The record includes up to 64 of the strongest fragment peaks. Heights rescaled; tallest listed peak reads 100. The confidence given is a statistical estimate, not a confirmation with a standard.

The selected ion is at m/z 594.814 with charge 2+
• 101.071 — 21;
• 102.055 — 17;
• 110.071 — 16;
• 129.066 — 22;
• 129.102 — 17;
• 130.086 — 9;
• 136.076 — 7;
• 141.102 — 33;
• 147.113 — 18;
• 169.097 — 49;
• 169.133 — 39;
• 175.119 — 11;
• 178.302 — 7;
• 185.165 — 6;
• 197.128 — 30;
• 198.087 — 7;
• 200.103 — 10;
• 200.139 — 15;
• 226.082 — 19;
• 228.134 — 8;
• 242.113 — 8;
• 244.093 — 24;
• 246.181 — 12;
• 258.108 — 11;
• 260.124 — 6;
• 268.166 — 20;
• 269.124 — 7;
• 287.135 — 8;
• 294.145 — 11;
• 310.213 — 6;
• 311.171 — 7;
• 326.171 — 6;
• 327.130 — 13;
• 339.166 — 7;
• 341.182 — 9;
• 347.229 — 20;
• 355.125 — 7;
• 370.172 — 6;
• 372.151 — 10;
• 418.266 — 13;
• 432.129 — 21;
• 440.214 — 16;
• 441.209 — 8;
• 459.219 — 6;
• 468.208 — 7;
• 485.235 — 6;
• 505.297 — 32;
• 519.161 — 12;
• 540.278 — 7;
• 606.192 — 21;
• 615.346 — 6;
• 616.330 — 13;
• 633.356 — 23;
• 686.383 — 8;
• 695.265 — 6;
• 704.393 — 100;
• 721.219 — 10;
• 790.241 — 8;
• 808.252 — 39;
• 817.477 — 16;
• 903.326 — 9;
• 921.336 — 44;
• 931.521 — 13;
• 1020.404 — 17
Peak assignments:
* 147.113 = y1 +K
* 246.181 = y2 +V
* 347.229 = y3 +T
* 418.266 = y4 +A
* 505.297 = y5 +S
* 633.356 = y6 +Q
* 704.393 = y7 +A
* 817.477 = y8 +I
* 931.521 = y9 +N
* 129.066 = b2 +GA
* 258.108 = b3 +E
* 372.151 = b4 +N
* 485.235 = b5 +I
* 129.102 = y1-H2O
* 130.086 = y1-NH3
* 615.346 = y6-H2O
* 616.330 = y6-NH3
* 686.383 = y7-H2O
* 355.125 = b4-NH3
* 468.208 = b5-NH3
* 101.071 = a2
* 242.113 = int(SAT-H2O)
* 260.124 = int(SAT)
* 269.124 = int(AQS-H2O)
* 287.135 = int(AQS)
* 102.055 = E immonium
Match: GAENIAQSATVK
Chance of being right: 0.99
Theoretical neutral mass: 1187.6146 Da
Matched intensity: 42%

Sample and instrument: The specimen is from Scylla paramamosain. The proteins underwent trypsin digestion. Acquired on Orbitrap Fusion Lumos with HCD.